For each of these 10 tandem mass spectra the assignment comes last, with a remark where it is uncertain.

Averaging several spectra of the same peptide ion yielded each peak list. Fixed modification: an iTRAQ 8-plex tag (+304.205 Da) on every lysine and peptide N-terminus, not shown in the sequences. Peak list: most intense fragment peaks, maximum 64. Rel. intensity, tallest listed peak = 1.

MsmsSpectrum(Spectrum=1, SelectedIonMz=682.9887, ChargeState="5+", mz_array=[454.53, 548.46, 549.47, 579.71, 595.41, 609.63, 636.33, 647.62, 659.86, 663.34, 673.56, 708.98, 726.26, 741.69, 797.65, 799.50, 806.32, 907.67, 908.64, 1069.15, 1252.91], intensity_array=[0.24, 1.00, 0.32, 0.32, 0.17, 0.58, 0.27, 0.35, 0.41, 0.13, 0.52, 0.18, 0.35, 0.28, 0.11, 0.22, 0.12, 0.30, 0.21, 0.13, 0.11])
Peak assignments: 548.46 [y2], 609.63 [y9++], 673.56 [y11++], 647.62 [y3], 549.47 [y2 13C], 907.67 [y5], 454.53 [y5++], 908.64 [y5 13C], 708.98 [y12++], 1069.15 [b21++], 1252.91 [b26++]
Putative IDs:
#1 LAEPTVTPVGTTAPAAAAAAAGAPAAPYVPK | 0.60

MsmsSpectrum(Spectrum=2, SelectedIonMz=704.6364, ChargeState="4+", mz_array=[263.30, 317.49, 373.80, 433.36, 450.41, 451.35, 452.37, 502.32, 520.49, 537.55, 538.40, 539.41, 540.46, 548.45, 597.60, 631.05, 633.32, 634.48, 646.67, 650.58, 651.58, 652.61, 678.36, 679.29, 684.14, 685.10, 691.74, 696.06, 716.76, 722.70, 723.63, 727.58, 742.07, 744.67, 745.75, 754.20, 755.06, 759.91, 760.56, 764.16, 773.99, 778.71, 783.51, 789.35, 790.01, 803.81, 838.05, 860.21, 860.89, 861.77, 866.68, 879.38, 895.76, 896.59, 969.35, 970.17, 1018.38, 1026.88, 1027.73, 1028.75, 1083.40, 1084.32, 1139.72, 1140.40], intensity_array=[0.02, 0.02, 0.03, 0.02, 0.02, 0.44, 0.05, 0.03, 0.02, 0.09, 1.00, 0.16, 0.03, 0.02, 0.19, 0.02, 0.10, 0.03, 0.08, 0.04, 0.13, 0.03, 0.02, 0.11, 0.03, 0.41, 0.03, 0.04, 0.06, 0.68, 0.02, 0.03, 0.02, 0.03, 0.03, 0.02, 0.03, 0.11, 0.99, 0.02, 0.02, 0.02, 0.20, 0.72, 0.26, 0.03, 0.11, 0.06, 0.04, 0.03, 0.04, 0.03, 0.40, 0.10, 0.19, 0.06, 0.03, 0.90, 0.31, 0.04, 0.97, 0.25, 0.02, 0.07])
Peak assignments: 538.40 [y2], 1083.40 [b16++], 1026.88 [b15++ or y6], 451.35 [y1], 895.76 [b13++], 969.35 [b14++], 539.41 [y2 13C], 651.58 [y3], 860.21 [b12++], 452.37 [y1 13C], 652.61 [y3 13C], 727.58 [b4-NH3], 744.67 [b4], 433.36 [y1-H2O]
Putative IDs:
#1 VLVQFEDFANHNAFDLLSK | 0.99

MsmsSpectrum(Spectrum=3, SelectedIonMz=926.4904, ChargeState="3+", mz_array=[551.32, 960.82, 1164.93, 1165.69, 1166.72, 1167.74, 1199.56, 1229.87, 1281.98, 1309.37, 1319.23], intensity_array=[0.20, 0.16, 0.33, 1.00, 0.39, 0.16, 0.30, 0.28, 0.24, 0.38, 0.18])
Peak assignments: 1165.69 [b8], 1166.72 [b8 13C], 1199.56 [y7], 551.32 [b2]
Putative IDs:
#1 VFEVSLADLQGDEDNAYRK | 0.60

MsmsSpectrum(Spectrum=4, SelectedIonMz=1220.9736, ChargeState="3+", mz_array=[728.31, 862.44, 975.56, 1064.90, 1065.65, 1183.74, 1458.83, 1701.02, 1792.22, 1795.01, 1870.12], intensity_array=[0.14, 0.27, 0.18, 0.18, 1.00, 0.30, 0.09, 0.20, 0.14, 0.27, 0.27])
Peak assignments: 1065.65 [b7], 1183.74 [y11], 862.44 [y8], 1064.90 [b18++], 975.56 [y9]
Putative IDs:
#1 SIQAVYVPADDLTDPAPATTFAHLDATTVLSR | 0.60

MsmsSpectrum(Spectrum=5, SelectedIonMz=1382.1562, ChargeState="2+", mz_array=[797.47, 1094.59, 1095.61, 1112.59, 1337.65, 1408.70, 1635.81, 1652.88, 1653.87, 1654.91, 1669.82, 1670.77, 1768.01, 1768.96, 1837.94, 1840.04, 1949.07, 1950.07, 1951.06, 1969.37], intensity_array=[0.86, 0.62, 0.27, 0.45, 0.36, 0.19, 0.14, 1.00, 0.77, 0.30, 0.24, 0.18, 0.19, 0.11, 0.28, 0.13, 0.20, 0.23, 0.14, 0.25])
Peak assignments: 1652.88 [y15], 797.47 [b4], 1653.87 [y15 13C], 1094.59 [y10], 1337.65 [y12], 1837.94 [y17], 1095.61 [y10 13C], 1669.82 [b12], 1408.70 [y13 or b10-H2O], 1670.77 [b12 13C], 1635.81 [y15-NH3]
Putative IDs:
#1 ETFDEANPFANEGEEIASVAYR | 0.90

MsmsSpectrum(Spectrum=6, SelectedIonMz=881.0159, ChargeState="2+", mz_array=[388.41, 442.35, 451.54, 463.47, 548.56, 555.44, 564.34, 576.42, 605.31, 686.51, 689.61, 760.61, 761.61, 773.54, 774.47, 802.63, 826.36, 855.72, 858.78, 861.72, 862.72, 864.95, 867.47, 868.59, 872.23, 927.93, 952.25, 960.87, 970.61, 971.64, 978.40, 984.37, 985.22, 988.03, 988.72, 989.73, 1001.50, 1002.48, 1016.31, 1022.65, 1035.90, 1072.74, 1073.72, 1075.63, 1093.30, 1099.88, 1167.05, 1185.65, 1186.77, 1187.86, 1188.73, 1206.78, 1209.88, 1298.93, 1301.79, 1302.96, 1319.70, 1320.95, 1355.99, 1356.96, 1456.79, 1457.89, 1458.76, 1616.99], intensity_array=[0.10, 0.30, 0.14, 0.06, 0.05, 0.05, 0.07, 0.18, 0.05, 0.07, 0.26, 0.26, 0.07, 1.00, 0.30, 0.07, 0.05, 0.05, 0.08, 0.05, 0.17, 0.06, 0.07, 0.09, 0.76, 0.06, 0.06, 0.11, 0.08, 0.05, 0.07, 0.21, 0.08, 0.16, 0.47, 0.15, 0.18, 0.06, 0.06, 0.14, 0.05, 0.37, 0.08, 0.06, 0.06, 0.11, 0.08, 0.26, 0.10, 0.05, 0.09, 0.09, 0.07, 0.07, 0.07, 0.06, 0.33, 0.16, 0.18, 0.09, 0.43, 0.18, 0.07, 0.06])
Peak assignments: 773.54 [y7], 872.23 [p-H2O++], 988.72 [b7], 1072.74 [y10], 1319.70 [b10], 442.35 [y4], 774.47 [y7 13C], 689.61 [b4], 760.61 [b5], 1185.65 [y11], 1001.50 [y9], 576.42 [b3], 1355.99 [y13], 989.73 [b7 13C], 1186.77 [y11 13C], 1188.73 [b9-H2O], 1356.96 [y13 13C], 1206.78 [b9], 1073.72 [y10 13C], 970.61 [b7-H2O], 686.51 [y6], 1298.93 [y12], 1301.79 [b10-H2O], 761.61 [b5 13C], 463.47 [b2], 1002.48 [y9 13C], 1075.63 [b8], 1302.96 [b10-H2O 13C], 548.56 [a3], 555.44 [y5], 971.64 [b7-H2O 13C], 855.72 [b6-H2O]
Putative IDs:
#1 TGLIAIDSMIPIGR | 0.99

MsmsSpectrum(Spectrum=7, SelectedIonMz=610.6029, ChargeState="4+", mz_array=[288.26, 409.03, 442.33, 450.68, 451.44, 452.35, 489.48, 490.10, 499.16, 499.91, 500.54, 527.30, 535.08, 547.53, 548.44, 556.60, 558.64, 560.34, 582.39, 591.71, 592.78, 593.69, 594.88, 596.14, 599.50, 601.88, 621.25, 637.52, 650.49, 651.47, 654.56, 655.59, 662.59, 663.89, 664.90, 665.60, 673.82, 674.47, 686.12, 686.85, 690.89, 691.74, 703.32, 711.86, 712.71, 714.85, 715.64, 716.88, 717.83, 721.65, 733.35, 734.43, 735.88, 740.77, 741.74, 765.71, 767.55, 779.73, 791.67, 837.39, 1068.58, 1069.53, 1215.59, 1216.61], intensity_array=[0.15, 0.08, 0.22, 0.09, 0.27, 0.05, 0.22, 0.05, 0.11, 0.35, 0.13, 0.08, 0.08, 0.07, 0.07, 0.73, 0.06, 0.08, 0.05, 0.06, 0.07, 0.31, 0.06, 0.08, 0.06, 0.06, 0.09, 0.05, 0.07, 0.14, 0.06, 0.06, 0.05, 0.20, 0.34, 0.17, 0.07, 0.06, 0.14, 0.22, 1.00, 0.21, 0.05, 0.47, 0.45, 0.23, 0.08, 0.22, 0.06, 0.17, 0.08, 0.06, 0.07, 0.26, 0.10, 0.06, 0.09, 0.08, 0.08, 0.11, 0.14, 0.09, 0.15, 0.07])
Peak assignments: 556.60 [y4++], 499.91 [y3++], 664.90 [b9++], 451.44 [y1], 714.85 [y7++], 686.85 [y6++], 721.65 [b10++], 1215.59 [b8], 1068.58 [b7], 837.39 [y9++], 767.55 [b4], 1069.53 [b7 13C], 596.14 [y10+++], 779.73 [y8++], 535.08 [b7++], 1216.61 [b8 13C], 654.56 [b3], 599.50 [b8-H2O++], 452.35 [y1 13C]
Putative IDs:
#1 DSFLDEGFILDKK | 0.99

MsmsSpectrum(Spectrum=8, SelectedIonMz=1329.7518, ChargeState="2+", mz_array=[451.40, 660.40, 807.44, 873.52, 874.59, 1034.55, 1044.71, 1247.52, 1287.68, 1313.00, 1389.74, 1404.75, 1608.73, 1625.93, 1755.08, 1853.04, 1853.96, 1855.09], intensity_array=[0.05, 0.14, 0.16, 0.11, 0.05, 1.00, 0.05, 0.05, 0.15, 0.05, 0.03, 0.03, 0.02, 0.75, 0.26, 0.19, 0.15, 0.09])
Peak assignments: 1034.55 [b7], 1853.04 [y15], 1853.96 [y15 13C], 873.52 [y5], 874.59 [y5 13C], 451.40 [y1]
Putative IDs:
#1 IAAVFVEPIQGEGGIYSATK | 0.60

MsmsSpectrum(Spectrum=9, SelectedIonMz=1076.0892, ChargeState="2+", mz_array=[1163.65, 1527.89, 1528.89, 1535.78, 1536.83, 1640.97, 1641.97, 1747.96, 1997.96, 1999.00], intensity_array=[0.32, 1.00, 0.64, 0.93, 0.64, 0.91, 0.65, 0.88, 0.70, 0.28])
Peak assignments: 1527.89 [b11], 1535.78 [y14], 1640.97 [b12], 1747.96 [y16], 1641.97 [b12 13C], 1528.89 [b11 13C], 1536.83 [y14 13C]
Putative IDs:
#1 VLVNIEQQSPDIAQGVH | 0.90

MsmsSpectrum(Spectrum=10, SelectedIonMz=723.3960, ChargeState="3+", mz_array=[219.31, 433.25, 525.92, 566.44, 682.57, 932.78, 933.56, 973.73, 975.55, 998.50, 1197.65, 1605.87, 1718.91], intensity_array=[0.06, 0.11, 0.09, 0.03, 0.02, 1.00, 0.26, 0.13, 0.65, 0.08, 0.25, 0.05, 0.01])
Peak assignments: 1197.65 [b7], 433.25 [b1], 525.92 [b6++], 1718.91 [y11-NH3]
Putative IDs:
#1 QELIDFFDEYIK | 0.60

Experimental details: The sample was sourced from Arabidopsis thaliana. Dissociation method: CID. MS2 resolution: low (0.5 m/z tolerance).